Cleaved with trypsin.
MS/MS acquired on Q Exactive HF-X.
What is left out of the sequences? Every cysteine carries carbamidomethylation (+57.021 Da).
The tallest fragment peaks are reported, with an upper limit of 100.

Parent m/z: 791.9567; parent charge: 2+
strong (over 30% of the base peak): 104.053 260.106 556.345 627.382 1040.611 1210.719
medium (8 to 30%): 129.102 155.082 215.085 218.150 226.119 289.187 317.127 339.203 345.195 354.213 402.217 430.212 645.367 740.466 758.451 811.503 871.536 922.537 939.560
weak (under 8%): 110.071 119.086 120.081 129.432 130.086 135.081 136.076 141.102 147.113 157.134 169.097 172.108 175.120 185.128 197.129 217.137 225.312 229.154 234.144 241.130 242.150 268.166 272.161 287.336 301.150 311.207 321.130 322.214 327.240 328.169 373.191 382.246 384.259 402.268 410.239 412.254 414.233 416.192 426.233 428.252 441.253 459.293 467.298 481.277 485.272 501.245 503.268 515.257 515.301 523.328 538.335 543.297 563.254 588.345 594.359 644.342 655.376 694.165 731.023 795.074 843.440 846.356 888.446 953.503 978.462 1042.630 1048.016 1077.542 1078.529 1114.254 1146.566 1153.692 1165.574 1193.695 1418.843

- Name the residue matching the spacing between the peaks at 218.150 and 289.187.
  Difference 71.037, in line with alanine (A) (residue mass 71.037).

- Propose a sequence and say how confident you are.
  AGMIGITQALAPGLAAK
P(correct): 0.99
Alternatives: none in contention

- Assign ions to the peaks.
  imm M at 104.053, y1-H2O at 129.102, y1-NH3 at 130.086, internal-AP-CO at 141.102, y1 at 147.113, internal-PG at 155.082, internal-AL-CO at 157.134, internal-AP at 169.097, internal-AL at 185.128, y2 at 218.150, internal-APG at 226.119, internal-GLA at 242.150, b3 at 260.106, internal-PGL at 268.166, y3-NH3 at 272.161, y3 at 289.187, internal-TQA at 301.150, internal-LAPG at 339.203, a4 at 345.195, b4 at 373.191, y4-H2O at 384.259, a5 at 402.217, y4 at 402.268, internal-PGLAA at 410.239, internal-ITQA at 414.233, b5 at 430.212, y5 at 459.293, a6 at 515.301, b6 at 543.297, y6 at 556.345, y7 at 627.382, b7 at 644.342, y8 at 740.466, y9 at 811.503, b9 at 843.440, y10-NH3 at 922.537, y10 at 939.560, y11 at 1040.611, y12 at 1153.692, y13-NH3 at 1193.695, y13 at 1210.719